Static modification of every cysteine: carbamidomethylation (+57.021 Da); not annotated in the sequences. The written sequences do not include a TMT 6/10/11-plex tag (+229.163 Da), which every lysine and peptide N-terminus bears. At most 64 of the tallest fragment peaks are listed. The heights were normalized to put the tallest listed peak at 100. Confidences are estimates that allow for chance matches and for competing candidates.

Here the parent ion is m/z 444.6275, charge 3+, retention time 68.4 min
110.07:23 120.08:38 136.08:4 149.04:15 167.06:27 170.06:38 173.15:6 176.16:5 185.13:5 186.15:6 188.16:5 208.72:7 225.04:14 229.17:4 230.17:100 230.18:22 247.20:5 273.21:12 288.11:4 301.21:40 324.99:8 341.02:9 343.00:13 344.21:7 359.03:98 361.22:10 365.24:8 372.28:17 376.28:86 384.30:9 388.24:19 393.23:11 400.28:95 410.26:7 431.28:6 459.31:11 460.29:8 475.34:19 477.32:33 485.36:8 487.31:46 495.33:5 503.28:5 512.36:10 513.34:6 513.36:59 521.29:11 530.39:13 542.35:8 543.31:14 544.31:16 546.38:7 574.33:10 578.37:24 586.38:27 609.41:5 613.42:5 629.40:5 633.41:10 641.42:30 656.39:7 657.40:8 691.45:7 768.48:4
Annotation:
  376.28 y1 +K
  477.32 y2 +T
  578.37 y3 +T
  691.45 y4 +L
  410.26 y5^2 +Q
  301.21 b1 +A
  400.28 b2 +V
  513.36 b3 +I
  641.42 b4 +Q
  459.31 y2-18
  273.21 a1
  372.28 a2
  485.36 a3
  613.42 a4
  230.17 tag ion
Putative peptide: AVIQLTTK (prob. 0.99)
Calculated monoisotopic mass: 1330.8590 Da
Mass error: +1.3 ppm
Cleavages seen: 7 of 7
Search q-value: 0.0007
Protein: Protein HID1 (HID1, Q8IV36)
Species: Homo sapiens
Measured neutral mass: 1330.861 Da

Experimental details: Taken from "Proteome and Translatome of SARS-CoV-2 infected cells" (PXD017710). Source organism: Homo sapiens. Experimental condition: run type: fraction series; material: cells; fraction: 7. The protein sample was treated with trypsin for digestion. Spectra were recorded on Q Exactive HF using HCD fragmentation.